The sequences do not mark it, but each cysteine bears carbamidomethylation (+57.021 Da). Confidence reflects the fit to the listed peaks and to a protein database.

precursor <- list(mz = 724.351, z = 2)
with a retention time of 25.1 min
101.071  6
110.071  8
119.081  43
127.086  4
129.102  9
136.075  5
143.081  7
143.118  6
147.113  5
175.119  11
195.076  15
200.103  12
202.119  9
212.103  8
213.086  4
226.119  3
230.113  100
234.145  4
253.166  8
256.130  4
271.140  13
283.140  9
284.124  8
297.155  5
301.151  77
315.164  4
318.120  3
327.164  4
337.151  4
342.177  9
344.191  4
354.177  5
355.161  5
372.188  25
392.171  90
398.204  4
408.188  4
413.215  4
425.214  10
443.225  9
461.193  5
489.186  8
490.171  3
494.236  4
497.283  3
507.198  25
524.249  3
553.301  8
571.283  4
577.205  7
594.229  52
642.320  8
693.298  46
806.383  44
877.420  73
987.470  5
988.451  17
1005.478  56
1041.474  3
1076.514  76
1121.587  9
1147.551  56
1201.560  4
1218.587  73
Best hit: TQAAAQALVSN(+0.98)GCR
How sure: firm, 99%
Mods: deamidation on N11; Chemical formula: C57H98N20O22S; Theoretical neutral mass: 1446.6885 Da; Matched intensity: 85%; Backbone bonds with an ion: 11 of 13; From protein: (3R)-3-hydroxyacyl-CoA dehydrogenase (HSD17B8, Q92506); Location: 135-148; Measured neutral mass: 1446.687 Da; Stretches of unproven order: T1-Q2, G12-C13
Fragment annotation: 175.119 is y1, 392.171 is y3, 507.198 is y4, 594.229 is y5, 693.298 is y6, 806.383 is y7, 877.420 is y8, 1005.478 is y9, 1076.514 is y10, 1147.551 is y11, 1218.587 is y12, 230.113 is b2, 301.151 is b3, 372.188 is b4, 443.225 is b5, 571.283 is b6, 642.320 is b7, 318.120 is y2-NH3, 489.186 is y4-H2O, 490.171 is y4-NH3, 577.205 is y5-NH3, 987.470 is y9-H2O, 988.451 is y9-NH3, 494.236 is y9-H2O++, 1201.560 is y12-NH3, 212.103 is b2-H2O, 213.086 is b2-NH3, 283.140 is b3-H2O, 284.124 is b3-NH3, 354.177 is b4-H2O, 355.161 is b4-NH3, 425.214 is b5-H2O, 202.119 is a2, 344.191 is a4, 143.081 is internal AA, 200.103 is internal QA, 271.140 is internal QAA, 342.177 is internal QAAA, 101.071 is imm Q

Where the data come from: Sample: Homo sapiens. Recorded for this sample: clinical group: histologically normal; time: adult; material: liver; extract: basic reversed-phase peptide fractionation; method: basic reversed-phase fractionation, LTQ Orbitrap Velos; fraction: 23. Tandem mass spectra were obtained by HCD.